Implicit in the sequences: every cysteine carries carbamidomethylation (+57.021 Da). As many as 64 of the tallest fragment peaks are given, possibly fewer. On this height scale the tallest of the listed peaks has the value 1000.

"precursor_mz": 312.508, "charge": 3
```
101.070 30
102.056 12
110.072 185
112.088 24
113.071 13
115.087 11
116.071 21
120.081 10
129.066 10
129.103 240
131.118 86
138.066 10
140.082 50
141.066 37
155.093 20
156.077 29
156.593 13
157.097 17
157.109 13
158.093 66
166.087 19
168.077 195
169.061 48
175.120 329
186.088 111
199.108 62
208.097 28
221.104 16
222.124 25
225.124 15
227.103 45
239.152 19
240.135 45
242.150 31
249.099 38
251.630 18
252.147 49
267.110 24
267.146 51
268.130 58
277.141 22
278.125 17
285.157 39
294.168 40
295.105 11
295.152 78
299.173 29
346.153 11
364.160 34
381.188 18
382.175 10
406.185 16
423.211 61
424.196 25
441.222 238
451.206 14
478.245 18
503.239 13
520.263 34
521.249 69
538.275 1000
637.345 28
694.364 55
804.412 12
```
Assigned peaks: 101.070 is imm Q, 102.056 is imm E, 110.072 is imm H, 112.088 is imm R-NH3, 129.103 is int(GV-CO), 156.593 is y_2(2+), 157.097 is int(GV), 157.109 is y_1-H2O, 158.093 is y_1-NH3, 175.120 is y_1, 186.088 is int(QG), 199.108 is int(PE-CO), 225.124 is b_2-NH3, 227.103 is int(PE), 242.150 is b_2, 249.099 is int(EH-H2O), 267.110 is int(EH), 285.157 is int(QGV), 294.168 is y_2-H2O, 295.152 is y_2-NH3, 299.173 is b_3, 346.153 is int(PEH-H2O), 364.160 is int(PEH), 423.211 is y_3-H2O, 424.196 is y_3-NH3, 441.222 is y_3, 520.263 is y_4-H2O, 521.249 is y_4-NH3, 538.275 is y_4, 637.345 is y_5, 694.364 is y_6, 804.412 is y_7-H2O
Possible peptides:
#1 IQGVPEHR, probability 99%
PTMs: none
Elemental formula: C40H66N14O12
Theoretical neutral mass: 934.4985 Da
Cleavages seen: 6 of 7
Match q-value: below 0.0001
Protein: Solute-binding protein family 5 domain-containing protein (HMPREF9195_01266, A0AA87NS15)
Protein positions: 56-63
Residues whose order the peaks leave open: I1-Q2

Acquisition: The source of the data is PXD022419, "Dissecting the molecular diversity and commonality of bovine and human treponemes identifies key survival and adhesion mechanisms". Experimental condition: material: cell pellet. The sample was digested using trypsin. Instrument of acquisition: Q Exactive.